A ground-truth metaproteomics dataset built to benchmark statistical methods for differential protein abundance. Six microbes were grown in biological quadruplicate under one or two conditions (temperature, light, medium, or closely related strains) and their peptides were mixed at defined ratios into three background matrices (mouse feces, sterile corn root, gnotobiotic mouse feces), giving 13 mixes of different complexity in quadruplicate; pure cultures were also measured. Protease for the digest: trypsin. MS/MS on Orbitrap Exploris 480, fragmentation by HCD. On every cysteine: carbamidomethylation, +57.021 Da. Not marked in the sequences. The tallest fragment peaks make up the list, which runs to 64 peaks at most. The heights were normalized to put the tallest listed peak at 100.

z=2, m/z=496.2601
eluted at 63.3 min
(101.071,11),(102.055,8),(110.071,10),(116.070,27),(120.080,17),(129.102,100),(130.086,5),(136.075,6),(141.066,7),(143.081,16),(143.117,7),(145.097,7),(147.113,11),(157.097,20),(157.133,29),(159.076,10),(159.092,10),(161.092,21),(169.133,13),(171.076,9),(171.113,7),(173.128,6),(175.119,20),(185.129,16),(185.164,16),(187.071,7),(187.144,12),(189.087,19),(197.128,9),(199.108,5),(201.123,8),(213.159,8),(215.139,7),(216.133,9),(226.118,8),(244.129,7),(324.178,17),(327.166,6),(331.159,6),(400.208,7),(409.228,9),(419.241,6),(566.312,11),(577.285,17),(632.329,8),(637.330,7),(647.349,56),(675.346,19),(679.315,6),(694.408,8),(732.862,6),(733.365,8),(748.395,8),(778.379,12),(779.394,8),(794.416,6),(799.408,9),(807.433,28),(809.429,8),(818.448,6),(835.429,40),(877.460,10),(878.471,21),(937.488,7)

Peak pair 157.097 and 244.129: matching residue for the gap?
Gap: 87.032 | Match: serine (S) | Residue mass: 87.032

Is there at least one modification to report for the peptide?
No modification to report.

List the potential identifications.
GVSTPEVFR
Conf.: 0.90

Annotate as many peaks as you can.
m/z 102.055: imm E
m/z 120.080: imm F
m/z 129.102: a2
m/z 157.097: b2
m/z 175.119: y1
m/z 216.133: a3
m/z 226.118: b3-H2O
m/z 244.129: b3
m/z 324.178: y5^2
m/z 327.166: b4-H2O
m/z 647.349: y5
m/z 748.395: y6
m/z 835.429: y7
Likely also present: STISKDPVSEQDKFMLR (4+, m/z 496.01): b2 189.087, y3 419.241, y4 566.312, y5 694.408, y6 809.429, y7 937.488